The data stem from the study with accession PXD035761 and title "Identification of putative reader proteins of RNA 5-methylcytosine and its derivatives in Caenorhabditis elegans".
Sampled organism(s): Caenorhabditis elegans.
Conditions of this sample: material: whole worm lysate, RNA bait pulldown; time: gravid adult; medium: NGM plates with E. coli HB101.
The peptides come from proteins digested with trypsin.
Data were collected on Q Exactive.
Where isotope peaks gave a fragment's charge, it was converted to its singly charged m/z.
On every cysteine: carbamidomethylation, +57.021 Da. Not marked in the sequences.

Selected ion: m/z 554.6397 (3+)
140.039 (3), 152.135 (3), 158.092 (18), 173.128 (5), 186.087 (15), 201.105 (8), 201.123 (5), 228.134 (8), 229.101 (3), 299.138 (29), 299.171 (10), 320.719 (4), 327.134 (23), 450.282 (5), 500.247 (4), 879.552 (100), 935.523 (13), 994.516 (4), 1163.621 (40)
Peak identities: 1163.621 is y10, 158.092 is a2, 186.087 is b2, 935.523 is y8, 299.171 is b3, 450.282 is y3
Match: NAITVPMSALVDFRK
Match confidence: 90%
Mods: none; Precursor error: +0.1 ppm; Explained intensity: 34%; Bond coverage: 5 of 14; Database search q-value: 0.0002; From protein: Transcriptional activator plp-1 (plp-1, Q94230); Protein positions: 201-215; Species: Caenorhabditis elegans; Measured neutral mass: 1660.897 Da; Order taken from the database: N1-A2, T4-V5, P6-M7, S8-D12, F13-K15